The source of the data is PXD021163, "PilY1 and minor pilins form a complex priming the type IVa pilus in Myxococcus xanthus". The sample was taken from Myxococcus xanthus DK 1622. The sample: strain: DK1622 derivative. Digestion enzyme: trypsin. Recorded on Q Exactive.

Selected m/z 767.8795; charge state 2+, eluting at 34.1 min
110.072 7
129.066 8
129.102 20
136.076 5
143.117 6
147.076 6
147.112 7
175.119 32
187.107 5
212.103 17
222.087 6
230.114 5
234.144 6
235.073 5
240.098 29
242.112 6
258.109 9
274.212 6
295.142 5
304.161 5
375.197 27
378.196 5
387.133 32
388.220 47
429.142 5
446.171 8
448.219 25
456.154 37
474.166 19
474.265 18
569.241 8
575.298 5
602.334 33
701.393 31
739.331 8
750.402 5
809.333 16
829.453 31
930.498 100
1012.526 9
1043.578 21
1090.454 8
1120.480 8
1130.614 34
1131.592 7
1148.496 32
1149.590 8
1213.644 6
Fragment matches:
ion	m/z
y1	175.119
a2	230.114
M(+15.99)S internal	235.073
b2-H2O	240.098
b2	258.109
y2	304.161
y3	375.197
b3-H2O	387.133
b4-H2O	474.166
y4	474.265
y6	701.393
y7	829.453
y8	930.498
y9	1043.578
y10	1130.614
y11-CH4SO	1213.644
Matches:
* EQM(+15.99)SLTQVQVAER [very high, 99%]
Molecular formula: C62H107N19O24S
Calculated mass: 1533.7457 Da
Intensity explained: 51%
Backbone bonds with an ion: 10 of 12
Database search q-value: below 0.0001
Source protein: DNA-binding protein (MXAN_1894, Q1DB34)
Species: Myxococcus xanthus